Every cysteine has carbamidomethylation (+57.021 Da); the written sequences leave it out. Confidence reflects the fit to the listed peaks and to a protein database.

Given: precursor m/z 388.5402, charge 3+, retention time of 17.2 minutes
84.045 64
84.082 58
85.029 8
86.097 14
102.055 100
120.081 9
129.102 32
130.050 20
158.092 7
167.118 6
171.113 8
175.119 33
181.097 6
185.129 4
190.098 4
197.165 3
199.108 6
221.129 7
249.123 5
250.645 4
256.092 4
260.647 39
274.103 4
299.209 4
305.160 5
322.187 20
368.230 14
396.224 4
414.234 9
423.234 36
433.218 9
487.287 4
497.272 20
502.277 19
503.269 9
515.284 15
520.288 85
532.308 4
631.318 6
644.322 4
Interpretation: KLGDTEPTFR (prob. 50%); alternatively KIGDTEPTFR (prob. 50%)
These differ only by I and L, which have the same mass.
Annotated peaks, assuming the first: {"imm E-H2O": 84.045, "imm K-NH3": 84.082, "imm L/I": 86.097, "imm E": 102.055, "imm F": 120.081, "y1-NH3": 158.092, "internal LG": 171.113, "y1": 175.119, "b4-NH3^2+": 199.108, "internal TF-CO": 221.129, "internal TF": 249.123, "internal GDT-H2O": 256.092, "y4^2+": 260.647, "internal GDT": 274.103, "b3": 299.209, "y2-NH3": 305.160, "y2": 322.187, "b4-H2O": 396.224, "b4": 414.234, "y3": 423.234, "a5": 487.287, "b5-H2O": 497.272, "y4-H2O": 502.277, "b5": 515.284, "y4": 520.288, "y5-H2O": 631.318, "b6": 644.322}

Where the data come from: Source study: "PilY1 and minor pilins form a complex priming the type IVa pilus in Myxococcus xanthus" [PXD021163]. The sample was obtained from Myxococcus xanthus DK 1622. Sample details: strain: DK1622 derivative. The protein sample was treated with trypsin for digestion. Source instrument: Q Exactive.